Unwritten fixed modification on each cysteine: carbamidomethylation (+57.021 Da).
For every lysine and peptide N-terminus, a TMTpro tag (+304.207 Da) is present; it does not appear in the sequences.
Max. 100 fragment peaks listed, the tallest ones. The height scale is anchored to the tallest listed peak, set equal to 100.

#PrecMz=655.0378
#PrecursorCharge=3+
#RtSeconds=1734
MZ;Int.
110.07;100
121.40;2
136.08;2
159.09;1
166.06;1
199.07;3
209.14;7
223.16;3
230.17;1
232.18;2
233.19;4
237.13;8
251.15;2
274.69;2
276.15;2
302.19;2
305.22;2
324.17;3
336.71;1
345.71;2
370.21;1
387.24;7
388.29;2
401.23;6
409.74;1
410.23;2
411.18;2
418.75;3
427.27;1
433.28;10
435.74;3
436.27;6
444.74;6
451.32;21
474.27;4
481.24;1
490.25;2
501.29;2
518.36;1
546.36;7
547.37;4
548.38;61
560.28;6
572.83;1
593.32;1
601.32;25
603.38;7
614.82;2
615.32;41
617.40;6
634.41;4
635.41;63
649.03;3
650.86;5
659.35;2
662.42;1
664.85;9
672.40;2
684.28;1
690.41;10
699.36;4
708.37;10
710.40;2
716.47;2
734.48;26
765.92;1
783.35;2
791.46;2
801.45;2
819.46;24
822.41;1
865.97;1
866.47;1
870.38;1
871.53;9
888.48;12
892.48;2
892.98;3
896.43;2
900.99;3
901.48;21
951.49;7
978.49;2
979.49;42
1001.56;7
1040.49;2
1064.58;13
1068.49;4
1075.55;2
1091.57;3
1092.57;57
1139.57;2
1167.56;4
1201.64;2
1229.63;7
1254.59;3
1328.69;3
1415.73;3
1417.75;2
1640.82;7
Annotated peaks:
* 110.07 = immonium H
* 209.14 = int. HV-CO
* 223.16 = int. LH-CO
* 237.13 = int. HV
* 251.15 = int. LH
* 274.69 = y_2 2+
* 324.17 = int. HVS
* 411.18 = int. CLH
* 427.27 = y_5-H2O 2+
* 433.28 = b_1
* 436.27 = y_5 2+
* 451.32 = y_1
* 518.36 = a_2
* 546.36 = b_2
* 548.38 = y_2
* 572.83 = y_7 2+
* 603.38 = b_3
* 615.32 = b_8 2+
* 617.40 = y_3-H2O
* 635.41 = y_3
* 649.03 = parent-H2O 3+
* 662.42 = a_4
* 664.85 = b_9 2+
* 672.40 = b_4-H2O
* 690.41 = b_4
* 699.36 = b_10-H2O 2+
* 708.37 = b_10 2+
* 716.47 = y_4-H2O
* 734.48 = y_4
* 765.92 = y_11 2+
* 791.46 = a_5
* 801.45 = b_5-H2O
* 819.46 = b_5
* 871.53 = y_5
* 951.49 = a_6
* 979.49 = b_6
* 1064.58 = a_7
* 1075.55 = b_7-NH3
* 1092.57 = b_7
* 1201.64 = a_8
* 1229.63 = b_8
* 1328.69 = b_9
* 1415.73 = b_10
* 1417.75 = y_10
Proposed peptide: QLGSECLHVSPK
Reliability: near certain, 99%
Other candidates: none in contention
Modifications: only the fixed ones
Elemental formula: C73[13C]14H145N19[15N]4O25S
Calculated mass: 1962.0854 Da
Precursor error: +3.2 ppm
Intensity explained: 75%
Backbone bonds with an ion: 11 of 11
Source protein: Acyl-coenzyme A thioesterase 1 (Acot1, O55137)
Position in protein: 407-418
Observed mass: 1962.092 Da
Residues the ladder does not order: none

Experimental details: The sample was sourced from Mus musculus. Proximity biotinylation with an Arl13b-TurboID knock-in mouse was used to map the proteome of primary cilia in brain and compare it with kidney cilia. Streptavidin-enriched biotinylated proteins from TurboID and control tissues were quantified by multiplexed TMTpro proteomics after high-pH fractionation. Sample details: extract: streptavidin-enriched biotinylated proteins; fraction: fraction 6. For digestion, trypsin was used. Ions fragmented via HCD.